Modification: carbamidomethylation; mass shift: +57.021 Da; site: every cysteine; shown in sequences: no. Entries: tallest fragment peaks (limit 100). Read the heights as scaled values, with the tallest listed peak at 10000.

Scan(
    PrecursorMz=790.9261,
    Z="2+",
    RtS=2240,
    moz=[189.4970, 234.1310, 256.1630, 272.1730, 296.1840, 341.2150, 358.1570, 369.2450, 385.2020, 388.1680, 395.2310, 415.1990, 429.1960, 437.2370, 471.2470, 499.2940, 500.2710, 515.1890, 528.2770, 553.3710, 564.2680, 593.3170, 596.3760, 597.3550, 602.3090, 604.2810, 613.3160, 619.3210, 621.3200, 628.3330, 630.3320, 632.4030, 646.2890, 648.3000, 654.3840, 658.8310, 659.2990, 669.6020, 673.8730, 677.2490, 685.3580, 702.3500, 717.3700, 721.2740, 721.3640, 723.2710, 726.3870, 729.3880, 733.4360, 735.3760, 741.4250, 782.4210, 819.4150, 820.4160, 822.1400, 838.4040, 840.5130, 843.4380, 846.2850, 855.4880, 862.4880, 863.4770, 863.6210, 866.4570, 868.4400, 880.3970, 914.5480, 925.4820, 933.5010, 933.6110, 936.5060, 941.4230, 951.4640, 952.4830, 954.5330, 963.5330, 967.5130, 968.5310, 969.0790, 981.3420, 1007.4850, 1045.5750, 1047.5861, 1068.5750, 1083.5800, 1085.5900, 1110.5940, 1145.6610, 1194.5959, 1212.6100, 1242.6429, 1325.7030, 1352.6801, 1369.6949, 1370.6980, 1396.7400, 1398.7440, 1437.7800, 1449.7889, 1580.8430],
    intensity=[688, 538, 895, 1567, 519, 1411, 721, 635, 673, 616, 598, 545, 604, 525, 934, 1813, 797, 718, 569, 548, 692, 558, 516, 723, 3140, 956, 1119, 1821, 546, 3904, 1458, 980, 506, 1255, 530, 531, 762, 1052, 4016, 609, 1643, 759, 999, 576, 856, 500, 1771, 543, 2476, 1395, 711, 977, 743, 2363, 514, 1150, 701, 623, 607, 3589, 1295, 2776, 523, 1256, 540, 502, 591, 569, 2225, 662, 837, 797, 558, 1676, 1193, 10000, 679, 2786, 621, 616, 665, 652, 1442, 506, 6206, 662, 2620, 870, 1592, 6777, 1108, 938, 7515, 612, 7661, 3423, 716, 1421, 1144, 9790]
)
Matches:
- ALALEDLNLENLPR [99%]
Precursor error: -12.2 ppm | Share of listed intensity explained: 25% | Backbone bonds with an ion: 10 of 13 | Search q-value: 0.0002 | Observed mass: 1579.838 Da | Order taken from the database: A1-L2, N11-L12, P13-R14
Labelled peaks: 272.1730 = y2, 499.2940 = y4, 628.3330 = y5, 741.4250 = y6, 968.5310 = y8, 1083.5800 = y9, 1212.6100 = y10, 1325.7030 = y11, 1396.7400 = y12, 256.1630 = b3, 369.2450 = b4, 613.3160 = b6, 726.3870 = b7, 1194.5959 = y10-H2O, 936.5060 = b9-NH3, 782.4210 = parent-NH3²⁺, 358.1570 = int(LED), 429.1960 = int(ALED)
Likely co-fragmented peptide: LVQMFTETLTAISK, 2+, precursor 791.43. Ions: 341.2150 = b3, 619.3210 = b5, 862.4880 = y8, 963.5330 = y9, 1110.5940 = y10, 1369.6949 = y12

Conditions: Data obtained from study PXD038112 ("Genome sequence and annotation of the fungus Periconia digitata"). Derived from Periconia digitata. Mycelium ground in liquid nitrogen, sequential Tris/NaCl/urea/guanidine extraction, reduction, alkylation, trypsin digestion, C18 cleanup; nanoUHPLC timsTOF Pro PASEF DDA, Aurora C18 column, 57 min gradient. Experimental condition: strain: Y3 (CNCM I-4278); material: mycelium. Digest: trypsin. The peptides were measured on timsTOF Pro.